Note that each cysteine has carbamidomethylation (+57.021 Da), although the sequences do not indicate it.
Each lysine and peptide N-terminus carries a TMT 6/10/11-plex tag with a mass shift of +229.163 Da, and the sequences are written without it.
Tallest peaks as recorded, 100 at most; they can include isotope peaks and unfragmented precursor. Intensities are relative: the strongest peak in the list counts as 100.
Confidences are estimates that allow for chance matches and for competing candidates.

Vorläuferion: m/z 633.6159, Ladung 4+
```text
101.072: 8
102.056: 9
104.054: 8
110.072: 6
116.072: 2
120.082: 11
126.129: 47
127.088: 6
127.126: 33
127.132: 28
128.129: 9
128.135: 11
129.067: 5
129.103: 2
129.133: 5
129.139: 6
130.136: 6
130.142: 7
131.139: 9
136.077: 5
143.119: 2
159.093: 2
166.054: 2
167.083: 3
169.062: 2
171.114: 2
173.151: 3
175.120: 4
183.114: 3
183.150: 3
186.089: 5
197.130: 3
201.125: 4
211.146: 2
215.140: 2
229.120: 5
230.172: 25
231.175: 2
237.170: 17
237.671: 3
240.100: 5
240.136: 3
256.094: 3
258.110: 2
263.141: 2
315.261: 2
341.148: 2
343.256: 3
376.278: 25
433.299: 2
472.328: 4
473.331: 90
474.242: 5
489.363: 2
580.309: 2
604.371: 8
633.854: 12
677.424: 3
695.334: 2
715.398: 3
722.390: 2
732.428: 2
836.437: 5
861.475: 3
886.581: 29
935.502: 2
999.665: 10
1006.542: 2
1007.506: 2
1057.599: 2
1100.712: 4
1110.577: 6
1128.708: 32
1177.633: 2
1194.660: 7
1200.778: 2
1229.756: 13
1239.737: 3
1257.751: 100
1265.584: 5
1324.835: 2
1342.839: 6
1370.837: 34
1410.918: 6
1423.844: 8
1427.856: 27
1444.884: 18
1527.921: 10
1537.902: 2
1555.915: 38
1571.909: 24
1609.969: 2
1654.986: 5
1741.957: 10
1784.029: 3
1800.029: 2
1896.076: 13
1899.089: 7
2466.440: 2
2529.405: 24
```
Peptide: LKADLEEIGQVEQM[Oxidation]PK
Match probability: 99%
Molecular formula: C103[13C]12H194N23[15N]3O34S
Share of listed intensity explained: 72%
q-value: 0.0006
Order not fixed by the main ion series: K2-D4, Q13-M14
Labelled peaks: 101.072 -> imm. Q, 102.056 -> imm. E, 104.054 -> imm. M, 126.129 -> reporter, 127.126 -> reporter, 127.132 -> reporter, 128.129 -> reporter, 128.135 -> reporter, 129.133 -> reporter, 129.139 -> reporter, 130.136 -> reporter, 130.142 -> reporter, 131.139 -> reporter, 143.119 -> int(IG-CO), 171.114 -> int(IG), 186.089 -> int(GQ), 201.125 -> int(DL-CO), 229.120 -> int(DL), 230.172 -> intact tag, 231.175 -> intact tag iso1, 237.170 -> y2^2+, 237.671 -> y2^2+ iso1, 240.100 -> int(EQ-H2O), 258.110 -> int(EQ), 315.261 -> a1, 343.256 -> b1, 376.278 -> y1, 473.331 -> y2, 886.581 -> b4, 999.665 -> b5, 1100.712 -> a6, 1128.708 -> b6, 1229.756 -> a7, 1239.737 -> b7-H2O, 1257.751 -> b7, 1342.839 -> a8, 1370.837 -> b8, 1427.856 -> b9, 1527.921 -> a10, 1537.902 -> b10-H2O, 1555.915 -> b10, 1654.986 -> b11, 1784.029 -> b12

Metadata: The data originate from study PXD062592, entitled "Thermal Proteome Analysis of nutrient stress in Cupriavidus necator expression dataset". Sample species: Cupriavidus necator H16. Experimental condition: strain: H16; material: cells. Protein cleavage by trypsin. The experiment used Q Exactive as its mass spectrometer. Fragment peaks have been charge-reduced to 1+ wherever their charge could be determined.